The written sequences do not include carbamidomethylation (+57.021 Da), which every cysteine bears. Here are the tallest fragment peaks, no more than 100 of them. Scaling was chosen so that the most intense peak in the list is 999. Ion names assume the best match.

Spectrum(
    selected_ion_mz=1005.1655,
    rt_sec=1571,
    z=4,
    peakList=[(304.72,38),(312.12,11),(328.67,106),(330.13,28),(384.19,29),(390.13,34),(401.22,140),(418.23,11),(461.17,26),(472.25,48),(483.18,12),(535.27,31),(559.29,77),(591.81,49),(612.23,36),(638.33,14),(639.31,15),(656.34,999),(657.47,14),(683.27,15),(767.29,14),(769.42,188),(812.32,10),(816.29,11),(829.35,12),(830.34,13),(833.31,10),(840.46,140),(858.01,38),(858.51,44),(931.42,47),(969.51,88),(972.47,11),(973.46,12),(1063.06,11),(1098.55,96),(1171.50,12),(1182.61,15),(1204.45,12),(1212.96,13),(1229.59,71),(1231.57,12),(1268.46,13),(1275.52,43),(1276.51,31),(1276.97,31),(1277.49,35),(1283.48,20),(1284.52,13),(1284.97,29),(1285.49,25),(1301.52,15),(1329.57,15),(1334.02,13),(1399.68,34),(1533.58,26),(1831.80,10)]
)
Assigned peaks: 312.12: int EAE-H2O | 328.67: y6²⁺ | 330.13: int EAE | 384.19: y3-NH3 | 401.22: y3 | 472.25: y4 | 483.18: b4-NH3 | 559.29: y5 | 612.23: b5-NH3 | 639.31: y6-NH3 | 656.34: y6 | 683.27: b6-NH3 | 769.42: y7 | 840.46: y8 | 969.51: y9 | 1098.55: y10 | 1171.50: b10
Best candidate: QENQEAEREGGM[Oxidation]SCSCSSGSGEASAGLM[Oxidation]EEALPSAPER (good)
PTMs: oxidation on M12 and oxidation on M28
Mass error: -0.9 ppm
Explained intensity: 69%
Bond coverage: 9 of 37
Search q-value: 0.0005
From protein: Prolyl hydroxylase EGLN2 (EGLN2, Q96KS0)
Residues: 139-176
Measured neutral mass: 4016.633 Da
Order not fixed by the main ion series: Q1-G10, G11-M28, P36-R38

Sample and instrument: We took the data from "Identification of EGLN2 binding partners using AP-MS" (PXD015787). Organism(s): Homo sapiens. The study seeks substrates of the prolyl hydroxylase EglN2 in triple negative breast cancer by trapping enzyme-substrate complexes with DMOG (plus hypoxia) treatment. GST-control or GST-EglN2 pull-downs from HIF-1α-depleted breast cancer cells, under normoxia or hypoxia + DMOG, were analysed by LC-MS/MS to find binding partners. Sample details: material: cell lysate GST pull-down; extract: GST affinity purification, tryptic peptides. Digestion of the proteins employed trypsin. Peptides were fragmented with HCD and the spectra were recorded on Q Exactive.